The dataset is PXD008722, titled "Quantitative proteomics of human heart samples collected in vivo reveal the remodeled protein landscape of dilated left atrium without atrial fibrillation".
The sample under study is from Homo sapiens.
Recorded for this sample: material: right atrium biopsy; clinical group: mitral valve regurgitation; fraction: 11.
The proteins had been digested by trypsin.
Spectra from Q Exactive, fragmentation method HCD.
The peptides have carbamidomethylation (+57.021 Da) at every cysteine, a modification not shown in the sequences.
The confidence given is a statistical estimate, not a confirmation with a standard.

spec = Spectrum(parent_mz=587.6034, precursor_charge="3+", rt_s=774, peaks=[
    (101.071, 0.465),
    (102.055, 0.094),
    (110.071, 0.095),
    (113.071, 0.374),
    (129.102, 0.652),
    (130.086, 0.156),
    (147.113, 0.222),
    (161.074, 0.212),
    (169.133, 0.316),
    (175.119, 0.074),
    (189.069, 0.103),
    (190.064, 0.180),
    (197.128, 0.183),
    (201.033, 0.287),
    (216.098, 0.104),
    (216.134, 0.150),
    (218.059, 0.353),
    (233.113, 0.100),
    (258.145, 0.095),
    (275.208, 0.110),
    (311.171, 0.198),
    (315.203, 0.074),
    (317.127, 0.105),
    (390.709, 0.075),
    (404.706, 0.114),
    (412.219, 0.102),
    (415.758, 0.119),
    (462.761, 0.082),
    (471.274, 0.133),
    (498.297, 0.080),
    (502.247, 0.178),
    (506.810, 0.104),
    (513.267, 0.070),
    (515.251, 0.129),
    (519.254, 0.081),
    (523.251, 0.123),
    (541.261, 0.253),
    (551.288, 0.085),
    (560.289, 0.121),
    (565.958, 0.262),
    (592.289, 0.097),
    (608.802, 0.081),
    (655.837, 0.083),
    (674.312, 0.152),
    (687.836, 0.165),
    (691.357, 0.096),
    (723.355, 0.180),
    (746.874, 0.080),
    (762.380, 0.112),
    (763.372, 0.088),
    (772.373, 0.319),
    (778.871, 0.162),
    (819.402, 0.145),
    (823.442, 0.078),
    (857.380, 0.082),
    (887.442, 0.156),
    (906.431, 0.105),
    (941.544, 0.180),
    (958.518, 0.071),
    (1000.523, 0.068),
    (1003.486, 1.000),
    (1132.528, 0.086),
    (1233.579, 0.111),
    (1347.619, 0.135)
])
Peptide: GCPVNTEPSGPTCEKK (confidence 99%)
Modified residues: only the fixed ones
Mass error: +0.8 ppm
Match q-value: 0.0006
Protein: Holocytochrome c-type synthase (HCCS, P53701)
Observed mass: 1759.788 Da
Residues whose order the peaks leave open: G1-C2, P3-V4, P11-E14
Matched peaks: 147.113 -> y1, 275.208 -> y2, 762.380 -> y6, 819.402 -> y7, 906.431 -> y8, 1003.486 -> y9, 502.247 -> y9 2+, 1132.528 -> y10, 1233.579 -> y11, 1347.619 -> y12, 674.312 -> y12 2+, 772.373 -> y14 2+, 515.251 -> y14 3+, 218.059 -> b2, 129.102 -> y1-H2O, 130.086 -> y1-NH3, 763.372 -> y14-H2O 2+, 190.064 -> a2, 311.171 -> internal-PVN, 412.219 -> internal-PVNT, 541.261 -> internal-PVNTE, 102.055 -> E immonium